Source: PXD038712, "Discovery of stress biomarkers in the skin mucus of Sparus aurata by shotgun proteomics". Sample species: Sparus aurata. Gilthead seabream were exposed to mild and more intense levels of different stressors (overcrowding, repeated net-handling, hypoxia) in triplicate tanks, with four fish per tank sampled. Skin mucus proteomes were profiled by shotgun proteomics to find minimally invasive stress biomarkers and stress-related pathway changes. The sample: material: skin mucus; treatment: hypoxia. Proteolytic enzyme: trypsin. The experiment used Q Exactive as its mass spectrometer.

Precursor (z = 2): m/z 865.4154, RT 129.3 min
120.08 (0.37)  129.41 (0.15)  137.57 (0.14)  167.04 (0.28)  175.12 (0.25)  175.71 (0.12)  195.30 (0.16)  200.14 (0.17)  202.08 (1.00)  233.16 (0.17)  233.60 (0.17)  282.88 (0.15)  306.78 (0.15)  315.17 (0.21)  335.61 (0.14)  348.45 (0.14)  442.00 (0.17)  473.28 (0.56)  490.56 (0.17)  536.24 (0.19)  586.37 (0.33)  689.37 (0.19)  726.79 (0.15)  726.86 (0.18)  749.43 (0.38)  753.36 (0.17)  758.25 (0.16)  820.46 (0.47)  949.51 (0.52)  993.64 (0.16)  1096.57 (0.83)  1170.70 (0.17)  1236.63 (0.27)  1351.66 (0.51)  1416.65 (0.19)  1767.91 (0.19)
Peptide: SNIDGM[Oxidation]FEAYIANLR, firm, 99%
Molecular formula: C75H116N20O25S
Share of listed intensity explained: 59%
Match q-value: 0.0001
Residues the ladder does not order: S1-N2, D4-M6, A12-L14
Labelled peaks: y1 (175.12); y4 (473.28); y5 (586.37); y6 (749.43); y7 (820.46); y8 (949.51); y9 (1096.57); b2 (202.08); b3 (315.17); y11-CH4SO (1236.63); y12-CH4SO (1351.66); imm F (120.08)